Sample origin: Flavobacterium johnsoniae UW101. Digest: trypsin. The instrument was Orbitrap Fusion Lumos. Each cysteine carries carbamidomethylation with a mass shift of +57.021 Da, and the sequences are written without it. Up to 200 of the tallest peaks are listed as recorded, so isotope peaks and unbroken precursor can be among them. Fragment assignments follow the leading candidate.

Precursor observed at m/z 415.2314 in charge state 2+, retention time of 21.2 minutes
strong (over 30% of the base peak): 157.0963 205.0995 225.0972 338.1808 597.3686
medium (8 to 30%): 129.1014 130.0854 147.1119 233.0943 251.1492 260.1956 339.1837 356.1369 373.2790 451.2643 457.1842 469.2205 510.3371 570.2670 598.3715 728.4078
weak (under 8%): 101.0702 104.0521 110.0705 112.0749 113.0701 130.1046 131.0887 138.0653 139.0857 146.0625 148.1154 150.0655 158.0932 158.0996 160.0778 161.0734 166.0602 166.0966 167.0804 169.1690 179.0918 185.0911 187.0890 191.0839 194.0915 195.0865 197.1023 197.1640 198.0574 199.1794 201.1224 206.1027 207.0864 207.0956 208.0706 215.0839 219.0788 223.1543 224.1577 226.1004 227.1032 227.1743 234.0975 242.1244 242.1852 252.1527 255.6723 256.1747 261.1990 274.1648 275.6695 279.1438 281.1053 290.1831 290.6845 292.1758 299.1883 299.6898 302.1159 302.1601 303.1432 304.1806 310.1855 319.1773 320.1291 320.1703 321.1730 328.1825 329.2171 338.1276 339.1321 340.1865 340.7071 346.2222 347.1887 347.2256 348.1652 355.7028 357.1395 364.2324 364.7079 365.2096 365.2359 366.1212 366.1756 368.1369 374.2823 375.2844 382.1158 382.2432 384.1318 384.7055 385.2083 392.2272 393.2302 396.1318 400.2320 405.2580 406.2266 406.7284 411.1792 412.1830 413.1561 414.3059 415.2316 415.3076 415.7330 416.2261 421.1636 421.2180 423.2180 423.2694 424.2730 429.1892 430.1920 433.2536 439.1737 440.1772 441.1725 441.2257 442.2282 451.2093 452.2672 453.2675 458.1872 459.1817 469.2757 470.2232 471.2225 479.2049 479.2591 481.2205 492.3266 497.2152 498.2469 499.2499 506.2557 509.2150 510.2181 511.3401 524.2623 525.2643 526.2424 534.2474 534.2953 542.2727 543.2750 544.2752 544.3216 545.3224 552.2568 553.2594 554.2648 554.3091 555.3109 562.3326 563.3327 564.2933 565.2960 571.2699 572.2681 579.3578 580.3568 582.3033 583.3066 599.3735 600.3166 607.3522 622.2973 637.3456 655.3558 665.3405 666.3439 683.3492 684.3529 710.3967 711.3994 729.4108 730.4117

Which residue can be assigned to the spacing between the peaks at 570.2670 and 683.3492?
The observed gap, 113.0822, agrees with the residue mass of leucine or isoleucine (L/I), 113.0841.

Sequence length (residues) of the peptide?
It has 7 residues.

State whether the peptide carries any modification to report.
No.

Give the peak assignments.
y1 +K (147.1119), y2 +I (260.1956), y3 +L (373.2790), y4 +H (510.3371), y4(2+) (255.6723), y5 +S (597.3686), y5(2+) (299.1883), y6 +M (728.4078), y6(2+) (364.7079), b2 +TM (233.0943), b3 +S (320.1291), b4 +H (457.1842), b5 +L (570.2670), b6 +I (683.3492), y1-H2O (129.1014), y1-NH3 (130.0854), y2-H2O (242.1852), y4-H2O (492.3266), y5-H2O (579.3578), y5-H2O(2+) (290.1831), y6-H2O (710.3967), y6-H2O(2+) (355.7028), b2-H2O (215.0839), b3-H2O (302.1159), b4-H2O (439.1737), b5-H2O (552.2568), b6-H2O (665.3405), a2 (205.0995), a4 (429.1892), a5 (542.2727), a6 (655.3558), prec-H2O(2+) (406.2266), prec(2+) (415.2316), internal SHL-H2O (320.1703), internal MSH-H2O (338.1276), internal SHL (338.1808), internal MSH (356.1369), internal HLI (364.2324), internal SHLI (451.2643), internal MSHL (469.2205), immonium M (104.0521), immonium H (110.0705), y1-H2O isotope (130.1046), y1-NH3 isotope (131.0887), y1 isotope (148.1154), a2 isotope (206.1027), b2 isotope (234.0975), y4(2+) isotope (256.1747), y2 isotope (261.1990), y5-H2O(2+) isotope (290.6845), y5(2+) isotope (299.6898), internal SHL-H2O isotope (321.1730), internal MSH-H2O isotope (339.1321), internal SHL isotope (339.1837), internal SHL 2nd isotope (340.1865), internal MSH isotope (357.1395), y6(2+) isotope (365.2096), internal HLI isotope (365.2359), y3 isotope (374.2823), y3 2nd isotope (375.2844), prec-H2O(2+) isotope (406.7284), prec(2+) isotope (415.7330), a4 isotope (430.1920), b4-H2O isotope (440.1772), internal SHLI isotope (452.2672), internal SHLI 2nd isotope (453.2675), b4 isotope (458.1872), internal MSHL isotope (470.2232), internal MSHL 2nd isotope (471.2225), y4 isotope (511.3401), a5 isotope (543.2750), a5 2nd isotope (544.2752), b5-H2O isotope (553.2594), b5-H2O 2nd isotope (554.2648), b5 isotope (571.2699), b5 2nd isotope (572.2681), y5-H2O isotope (580.3568), y5 isotope (598.3715), y5 2nd isotope (599.3735), b6-H2O isotope (666.3439), b6 isotope (684.3529), y6-H2O isotope (711.3994), y6 isotope (729.4108), y6 2nd isotope (730.4117)

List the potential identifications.
TMSHLIK (confident)

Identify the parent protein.
Glyceraldehyde-3-phosphate dehydrogenase, type I (Fjoh_0228, A5FNG0), residues 40 to 46.

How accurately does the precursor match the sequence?
With a calculated m/z of 415.2337, the error comes to -5.4 ppm.

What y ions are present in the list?
y1, y2, y3, y4, y5 and y6.

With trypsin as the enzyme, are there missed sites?
No missed sites.